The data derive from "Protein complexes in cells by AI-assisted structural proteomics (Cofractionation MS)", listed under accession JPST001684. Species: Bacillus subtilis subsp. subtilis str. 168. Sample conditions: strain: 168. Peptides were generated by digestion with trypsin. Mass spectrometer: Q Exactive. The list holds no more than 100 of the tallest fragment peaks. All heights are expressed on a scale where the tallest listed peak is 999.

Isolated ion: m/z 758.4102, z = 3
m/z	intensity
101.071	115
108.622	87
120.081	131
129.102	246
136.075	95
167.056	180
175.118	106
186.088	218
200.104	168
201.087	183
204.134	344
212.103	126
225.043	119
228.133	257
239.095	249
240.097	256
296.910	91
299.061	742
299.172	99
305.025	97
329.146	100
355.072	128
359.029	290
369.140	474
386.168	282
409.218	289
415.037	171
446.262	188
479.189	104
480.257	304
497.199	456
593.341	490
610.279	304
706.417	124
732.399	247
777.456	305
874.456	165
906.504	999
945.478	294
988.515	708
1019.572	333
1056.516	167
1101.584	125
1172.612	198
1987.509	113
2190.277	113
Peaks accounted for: y2+ +GK at 204.134, y4+ +LE at 446.262, y8+ at 874.456, y9+ +A at 945.478, y11+ +VQ at 1172.612, b6+ at 732.399, b9+ +GQA at 988.515, b10+ +I at 1101.584, y1-H2O+ at 129.102, y10-NH3+ at 1056.516, int. GIG at 228.133, int. IGQ at 299.172, int. QAAD at 386.168, imm Q at 101.071, imm Y at 136.075
Best hit: RLYEGIGQAIVQAADEILEGK
Certainty: 90%
Mods: none; Chemical formula: C100H165N27O33; Monoisotopic mass: 2272.2063 Da; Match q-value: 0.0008; Protein: Aspartate ammonia-lyase (ansB, P26899); Position in protein: 68-88; Stretches of unproven order: R1-I6, G7-A9, V11-Q12, A14-I17, L18-E19, G20-K21